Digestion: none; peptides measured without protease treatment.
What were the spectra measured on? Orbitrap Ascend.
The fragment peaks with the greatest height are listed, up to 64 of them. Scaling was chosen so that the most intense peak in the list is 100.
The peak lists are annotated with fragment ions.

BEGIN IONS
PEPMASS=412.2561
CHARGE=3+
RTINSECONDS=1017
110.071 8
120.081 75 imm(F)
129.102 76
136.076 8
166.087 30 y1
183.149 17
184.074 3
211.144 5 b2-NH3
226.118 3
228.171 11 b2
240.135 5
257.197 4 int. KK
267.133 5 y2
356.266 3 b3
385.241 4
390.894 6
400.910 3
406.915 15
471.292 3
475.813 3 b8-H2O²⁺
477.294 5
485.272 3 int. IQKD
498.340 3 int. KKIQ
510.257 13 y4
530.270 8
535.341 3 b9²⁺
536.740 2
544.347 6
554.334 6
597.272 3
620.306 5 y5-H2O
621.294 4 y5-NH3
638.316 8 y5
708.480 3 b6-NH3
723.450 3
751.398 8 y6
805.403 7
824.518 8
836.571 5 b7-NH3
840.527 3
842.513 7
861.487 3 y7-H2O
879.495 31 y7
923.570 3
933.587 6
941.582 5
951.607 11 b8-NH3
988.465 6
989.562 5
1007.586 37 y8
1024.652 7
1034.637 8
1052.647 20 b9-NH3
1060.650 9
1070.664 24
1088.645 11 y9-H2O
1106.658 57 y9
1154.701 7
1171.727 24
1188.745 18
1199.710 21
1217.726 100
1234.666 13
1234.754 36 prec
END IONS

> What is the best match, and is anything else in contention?
* KVKKIQKDTF (prob. 99%)